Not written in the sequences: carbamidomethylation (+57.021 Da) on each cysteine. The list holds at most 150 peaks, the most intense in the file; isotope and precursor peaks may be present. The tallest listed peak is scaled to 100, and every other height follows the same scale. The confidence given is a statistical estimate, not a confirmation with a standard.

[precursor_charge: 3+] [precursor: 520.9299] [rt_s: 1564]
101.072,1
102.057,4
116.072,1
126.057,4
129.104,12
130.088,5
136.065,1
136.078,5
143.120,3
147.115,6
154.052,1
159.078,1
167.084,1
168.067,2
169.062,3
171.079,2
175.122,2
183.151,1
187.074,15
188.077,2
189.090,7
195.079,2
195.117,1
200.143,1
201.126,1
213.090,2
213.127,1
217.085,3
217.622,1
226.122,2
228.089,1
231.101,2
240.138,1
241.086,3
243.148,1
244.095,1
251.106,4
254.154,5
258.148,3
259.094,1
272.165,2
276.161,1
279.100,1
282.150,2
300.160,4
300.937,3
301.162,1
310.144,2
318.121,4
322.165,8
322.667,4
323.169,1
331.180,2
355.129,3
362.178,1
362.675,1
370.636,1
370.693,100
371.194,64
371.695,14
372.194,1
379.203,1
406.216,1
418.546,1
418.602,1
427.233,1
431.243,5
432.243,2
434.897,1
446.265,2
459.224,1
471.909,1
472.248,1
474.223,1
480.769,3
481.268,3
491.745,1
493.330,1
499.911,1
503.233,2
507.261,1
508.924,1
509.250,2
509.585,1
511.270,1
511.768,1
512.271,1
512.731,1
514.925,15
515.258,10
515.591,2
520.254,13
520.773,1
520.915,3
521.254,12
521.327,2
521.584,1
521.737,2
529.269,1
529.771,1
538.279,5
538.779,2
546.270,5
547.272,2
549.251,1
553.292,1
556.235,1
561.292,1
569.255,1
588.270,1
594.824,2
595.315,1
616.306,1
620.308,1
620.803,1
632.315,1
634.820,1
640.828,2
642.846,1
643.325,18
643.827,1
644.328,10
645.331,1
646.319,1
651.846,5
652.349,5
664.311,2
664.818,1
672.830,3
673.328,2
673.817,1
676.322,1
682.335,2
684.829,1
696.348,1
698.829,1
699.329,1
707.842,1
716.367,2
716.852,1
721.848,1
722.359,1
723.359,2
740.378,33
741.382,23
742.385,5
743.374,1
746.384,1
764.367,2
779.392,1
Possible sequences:
* EENLDRKDDGLEK | very high, 99%
PTMs: none; Theoretical neutral mass: 1559.7427 Da; Mass error: +16.1 ppm; Cleavages seen: 10 of 12; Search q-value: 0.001
Peak assignments: 102.057 a1+, 129.104 y1-H2O+, 130.088 y1-NH3+, 147.115 y1+, 231.101 a2+, 241.086 b2-H2O+, 258.148 y2-H2O+, 259.094 b2+, 276.161 y2+, 282.150 int(GLE-H2O), 300.160 int(GLE), 301.162 int(GLE) iso1, 355.129 b3-H2O+, 434.897 y11+++, 446.265 y4+, 480.769 y8++, 481.268 y8++ iso1, 491.745 b8-H2O++, 514.925 p-H2O+++, 515.258 p-H2O+++ iso1, 515.591 p-H2O+++ iso2, 529.269 y9-H2O++, 529.771 y9-H2O++ iso1, 538.279 y9++, 538.779 y9++ iso1, 549.251 b9-H2O++, 561.292 y5+, 594.824 y10++, 642.846 y11-H2O++, 643.325 y11-NH3++, 643.827 y11-NH3++ iso1, 651.846 y11++, 652.349 y11++ iso1, 676.322 y6+, 698.829 b12-H2O++, 699.329 b12-H2O++ iso1, 707.842 y12-NH3++, 716.367 y12++

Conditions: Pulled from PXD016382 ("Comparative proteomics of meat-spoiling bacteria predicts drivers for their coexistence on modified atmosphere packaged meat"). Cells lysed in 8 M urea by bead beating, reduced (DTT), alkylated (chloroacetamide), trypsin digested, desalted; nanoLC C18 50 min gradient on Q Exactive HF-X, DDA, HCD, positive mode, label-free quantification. Recorded for this sample: material: bacterial cells; medium: meat simulation medium; time: exponential growth phase. enzyme=trypsin. Spectra were acquired by HCD fragmentation; the instrument was Q Exactive HF-X.